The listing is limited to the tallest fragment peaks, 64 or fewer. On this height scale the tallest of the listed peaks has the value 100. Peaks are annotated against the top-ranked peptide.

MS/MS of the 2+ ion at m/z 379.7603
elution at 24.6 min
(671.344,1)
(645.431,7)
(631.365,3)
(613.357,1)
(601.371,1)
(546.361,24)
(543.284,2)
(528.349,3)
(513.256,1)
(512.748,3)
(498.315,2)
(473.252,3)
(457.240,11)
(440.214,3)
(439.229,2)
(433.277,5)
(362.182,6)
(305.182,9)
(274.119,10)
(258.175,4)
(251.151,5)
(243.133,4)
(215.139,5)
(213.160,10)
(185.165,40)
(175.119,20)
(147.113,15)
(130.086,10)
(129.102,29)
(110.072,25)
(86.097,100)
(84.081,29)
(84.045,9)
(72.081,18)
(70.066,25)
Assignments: imm(V) at 72.081, imm(K-NH3) at 84.081, imm(L/I) at 86.097, y(1)-H2O at 129.102, y(1)-NH3 at 130.086, y(1) at 147.113, a(2) at 185.165, b(2) at 213.160, y(3) at 305.182, y(4) at 433.277, y(5)-H2O at 528.349, y(5) at 546.361, y(6) at 645.431
Best hit: LVLKGTK
Confidence: almost certain, 99%
Modified residues: none
Share of listed intensity explained: 67%
Bonds covered: 5 of 6
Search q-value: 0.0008
Source protein: Protein FRG1 (Frg1, P97376)
Protein's organism: Mus musculus
Observed mass: 757.506 Da

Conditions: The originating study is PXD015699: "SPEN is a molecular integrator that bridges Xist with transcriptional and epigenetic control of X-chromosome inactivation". Species: Mus musculus. The sample: material: nuclear extract; extract: GFP-trap immunoprecipitate. Digest: trypsin. Acquisition: HCD on Q Exactive HF-X.